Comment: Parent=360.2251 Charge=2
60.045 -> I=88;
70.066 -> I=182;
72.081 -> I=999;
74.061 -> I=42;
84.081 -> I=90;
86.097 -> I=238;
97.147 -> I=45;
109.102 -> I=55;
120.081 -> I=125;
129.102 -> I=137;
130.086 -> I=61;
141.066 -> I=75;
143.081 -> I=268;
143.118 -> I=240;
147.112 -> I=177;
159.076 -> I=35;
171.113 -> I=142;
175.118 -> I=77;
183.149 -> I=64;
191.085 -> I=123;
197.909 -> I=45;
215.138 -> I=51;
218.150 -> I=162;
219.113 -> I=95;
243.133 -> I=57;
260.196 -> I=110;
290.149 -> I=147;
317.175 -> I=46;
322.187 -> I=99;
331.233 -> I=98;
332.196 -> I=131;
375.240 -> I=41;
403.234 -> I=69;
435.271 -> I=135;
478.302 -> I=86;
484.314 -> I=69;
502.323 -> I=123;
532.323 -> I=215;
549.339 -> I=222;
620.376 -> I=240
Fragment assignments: 72.08 -> immonium V; 143.08 -> AA internal; 143.12 -> a2; 620.38 -> y6; 86.10 -> immonium L/I; 549.34 -> y5; 147.11 -> y1; 218.15 -> y2; 290.15 -> AAF internal; 171.11 -> b2; 129.10 -> y1-18; 332.20 -> AFL internal; 120.08 -> immonium F; 331.23 -> y3; 219.11 -> AF internal; 84.08 -> immonium K-17; 478.30 -> y4; 403.23 -> AAFL internal; 130.09 -> y1-17
Top hit: VAAFLAK, very high, 99%
PTMs: none
Calculated mass: 718.4378 Da
Mass error: -2.9 ppm
Explained intensity: 68%
Cleavages seen: 6 of 6
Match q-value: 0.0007
Source protein: Vesicle-fusing ATPase (G4VMW9)
Organism: Schistosoma mansoni
Observed mass: 718.436 Da
Order not fixed by the main ion series: none

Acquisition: In terms of species, the sample is from Schistosoma mansoni. Conditions of this sample: material: esophageal fragment of adult worm; time: adult, 45 days after mouse infection. Protease used: trypsin. Tandem mass spectra were obtained on Q Exactive HF.